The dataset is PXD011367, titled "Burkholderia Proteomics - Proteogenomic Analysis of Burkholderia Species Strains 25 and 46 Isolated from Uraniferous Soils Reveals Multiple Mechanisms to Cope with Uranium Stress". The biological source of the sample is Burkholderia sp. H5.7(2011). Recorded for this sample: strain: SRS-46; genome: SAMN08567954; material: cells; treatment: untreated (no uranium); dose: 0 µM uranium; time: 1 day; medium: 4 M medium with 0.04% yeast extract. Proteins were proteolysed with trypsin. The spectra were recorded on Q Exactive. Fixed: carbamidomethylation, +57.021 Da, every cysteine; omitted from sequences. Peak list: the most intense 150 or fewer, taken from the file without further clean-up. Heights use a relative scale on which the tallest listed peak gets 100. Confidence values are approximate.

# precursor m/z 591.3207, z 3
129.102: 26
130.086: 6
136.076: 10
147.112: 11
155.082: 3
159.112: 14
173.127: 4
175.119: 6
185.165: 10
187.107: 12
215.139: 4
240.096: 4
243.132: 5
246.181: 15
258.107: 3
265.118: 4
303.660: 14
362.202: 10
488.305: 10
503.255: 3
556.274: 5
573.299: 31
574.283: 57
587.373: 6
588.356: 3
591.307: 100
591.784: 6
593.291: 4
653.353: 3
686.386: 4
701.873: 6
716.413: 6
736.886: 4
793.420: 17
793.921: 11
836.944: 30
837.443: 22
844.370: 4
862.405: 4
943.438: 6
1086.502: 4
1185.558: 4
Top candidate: VSLERQDDLEVLEVK
ID confidence: 0.99
PTMs: none | Elemental formula: C76H130N20O28 | Calculated monoisotopic mass: 1770.9363 Da | Intensity explained: 40% | Bonds covered: 9 of 14 | Stretches of unproven order: E4-D8, L12-E13
Annotation: 129.102 y1-H2O, 130.086 y1-NH3, 147.112 y1, 159.112 a2, 187.107 b2, 246.181 y2, 488.305 y4, 587.373 y5, 593.291 b10 2+, 716.413 y6, 736.886 y12 2+, 793.420 y13 2+, 793.921 y13 2+ M+1, 836.944 y14 2+, 837.443 y14 2+ M+1, 943.438 b8, 1185.558 b10